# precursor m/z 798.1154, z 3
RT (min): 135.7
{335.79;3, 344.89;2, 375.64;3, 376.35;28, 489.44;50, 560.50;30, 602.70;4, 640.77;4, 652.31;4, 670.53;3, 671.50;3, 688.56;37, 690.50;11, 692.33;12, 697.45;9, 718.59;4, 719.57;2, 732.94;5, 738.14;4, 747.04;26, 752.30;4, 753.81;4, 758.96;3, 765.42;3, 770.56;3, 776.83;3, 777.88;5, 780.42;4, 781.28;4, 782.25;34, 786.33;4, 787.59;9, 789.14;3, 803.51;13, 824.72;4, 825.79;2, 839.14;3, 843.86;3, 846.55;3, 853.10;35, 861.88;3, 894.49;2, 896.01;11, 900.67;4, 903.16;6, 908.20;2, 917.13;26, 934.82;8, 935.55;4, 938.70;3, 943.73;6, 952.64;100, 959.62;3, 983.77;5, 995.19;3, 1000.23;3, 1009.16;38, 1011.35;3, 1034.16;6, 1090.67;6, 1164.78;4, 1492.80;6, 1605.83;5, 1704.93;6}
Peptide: IVITGDADIDHDQVLVQAIK[TMT6plex]
Confidence: 99%
Alternatives: none
Formula: C103[13C]4H179N26[15N]O34 | Theoretical neutral mass: 2391.3212 Da | Matched intensity: 71% | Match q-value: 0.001 | From protein: Protein 4.1 (EPB41, P11171) | Species: Homo sapiens | Stretches of unproven order: I1-V2, G5-D10, H11-Q13
Labelled peaks:
{335.79;3 "n/a", 344.89;2 "y4^2", 375.64;3 "n/a", 376.35;28 "y1", 489.44;50 "y2", 560.50;30 "y3", 602.70;4 "n/a", 640.77;4 "n/a", 652.31;4 "n/a", 670.53;3 "n/a", 671.50;3 "y4-NH3", 688.56;37 "y4", 690.50;11 "y10^2", 692.33;12 "n/a", 697.45;9 "b13^2", 718.59;4 "n/a", 719.57;2 "n/a", 732.94;5 "n/a", 738.14;4 "n/a", 747.04;26 "b14^2", 752.30;4 "n/a", 753.81;4 "n/a", 758.96;3 "n/a", 765.42;3 "n/a", 770.56;3 "y5-NH3", 776.83;3 "n/a", 777.88;5 "n/a", 780.42;4 "n/a", 781.28;4 "n/a", 782.25;34 "n/a", 786.33;4 "n/a", 787.59;9 "y5", 789.14;3 "n/a", 803.51;13 "b15^2", 824.72;4 "n/a", 825.79;2 "n/a", 839.14;3 "n/a", 843.86;3 "n/a", 846.55;3 "n/a", 853.10;35 "b16^2", 861.88;3 "n/a", 894.49;2 "n/a", 896.01;11 "n/a", 900.67;4 "y6", 903.16;6 "n/a", 908.20;2 "n/a", 917.13;26 "b17^2", 934.82;8 "n/a", 935.55;4 "n/a", 938.70;3 "n/a", 943.73;6 "n/a", 952.64;100 "b18^2", 959.62;3 "n/a", 983.77;5 "y16^2", 995.19;3 "n/a", 1000.23;3 "b19-H2O^2", 1009.16;38 "b19^2", 1011.35;3 "n/a", 1034.16;6 "y17^2", 1090.67;6 "y18^2", 1164.78;4 "n/a", 1492.80;6 "b14", 1605.83;5 "b15", 1704.93;6 "b16"}

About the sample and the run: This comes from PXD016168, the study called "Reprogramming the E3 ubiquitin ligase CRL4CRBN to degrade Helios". The origin of the sample is Homo sapiens. Sample details: run type: fraction series; strain: Jurkat; material: cells; health: T-cell acute lymphoblastic leukemia cell line; time: 4 hours; tmt channels: vehicle (DMSO) x3, ALV1 1 µM, ALV2 1 µM; fraction: 11. Digestion enzyme: trypsin. Instrument: Orbitrap Fusion Lumos, CID. Fragment tolerance: 0.5 m/z.